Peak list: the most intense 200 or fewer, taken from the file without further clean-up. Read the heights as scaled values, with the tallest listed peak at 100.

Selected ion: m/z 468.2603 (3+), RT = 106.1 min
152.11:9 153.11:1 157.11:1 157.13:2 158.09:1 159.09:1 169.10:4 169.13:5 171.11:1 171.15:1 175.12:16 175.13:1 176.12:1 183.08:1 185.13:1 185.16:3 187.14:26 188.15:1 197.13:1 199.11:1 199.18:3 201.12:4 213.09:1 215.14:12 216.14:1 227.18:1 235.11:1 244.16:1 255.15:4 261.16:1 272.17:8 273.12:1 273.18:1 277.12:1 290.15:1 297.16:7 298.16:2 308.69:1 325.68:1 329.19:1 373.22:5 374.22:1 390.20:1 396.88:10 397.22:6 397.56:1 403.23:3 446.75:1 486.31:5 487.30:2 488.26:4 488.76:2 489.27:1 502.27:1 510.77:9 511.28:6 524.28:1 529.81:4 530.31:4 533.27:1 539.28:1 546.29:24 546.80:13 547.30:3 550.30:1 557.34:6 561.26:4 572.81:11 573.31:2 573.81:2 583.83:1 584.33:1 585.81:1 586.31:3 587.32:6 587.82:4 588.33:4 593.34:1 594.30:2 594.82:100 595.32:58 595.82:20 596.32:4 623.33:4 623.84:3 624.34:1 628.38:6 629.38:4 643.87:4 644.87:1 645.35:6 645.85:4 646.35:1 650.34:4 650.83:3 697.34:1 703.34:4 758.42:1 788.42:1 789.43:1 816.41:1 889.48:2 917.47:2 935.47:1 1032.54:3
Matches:
1) LTPAQLEAAITPR and a sodium ion in place of a proton (+21.982 Da), position not fixed by the fragments, highly likely
Protein: Aminotransferase (aspC-2, Q5LTZ6)
Residues: 152-164
Protein's organism: Ruegeria pomeroyi
Peak annotations: y1-18 = 157.11 | int. AI-28 = 157.13 | y1-17 = 158.09 | int. PA = 169.10 | int. TP-28 = 171.11 | y1 = 175.12 | y1 13C = 176.12 | int. AI = 185.13 | a2 = 187.14 | a2 13C = 188.15 | b2-18 = 197.13 | int. TP = 199.11 | b2 = 215.14 | b2 13C = 216.14 | y2-17 = 255.15 | y2 = 272.17 | y2 13C = 273.18 | int. PAQ = 297.16 | int. PAQ 13C = 298.16 | y3 = 373.22 | y3 13C = 374.22 | y7^2 = 390.20 | y11^3 = 396.88 | y11^3 13C = 397.22 | y8^2 = 446.75 | y4 = 486.31 | y9^2 = 510.77 | b5 = 511.28 | y10^2 = 546.29 | y10^2 13C = 546.80 | y10^2 13C2 = 547.30 | y5 = 557.34 | int. PAQLE(na) = 561.26 | y11-18^2 = 585.81 | y11-17^2 = 586.31 | y11^2 = 594.82 | y11^2 13C = 595.32 | y11^2 13C2 = 595.82 | y11^2 13C3 = 596.32 | y6 = 628.38 | y6 13C = 629.38 | y12^2 = 645.35 | y12^2 13C = 645.85 | y12^2 13C2 = 646.35 | a9 = 889.48 | b9 = 917.47

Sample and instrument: The study covers Alteromonas macleodii and Ruegeria pomeroyi DSS-3. Two copiotrophic marine bacteria, Ruegeria pomeroyi DSS-3 and Alteromonas macleodii MIT1002, were grown in batch culture on glucose, acetate, or both at equal carbon equivalents. Growth, uptake, respiration and gene and protein expression were followed through the growth cycle to understand determinants of bacterial growth and carbon use efficiency. Proteomes of biological triplicates were measured by label-free LC-MS/MS. Conditions of this sample: strain: DSS-3; material: cells; medium: acetate. Digested with trypsin. Spectra from Orbitrap Fusion.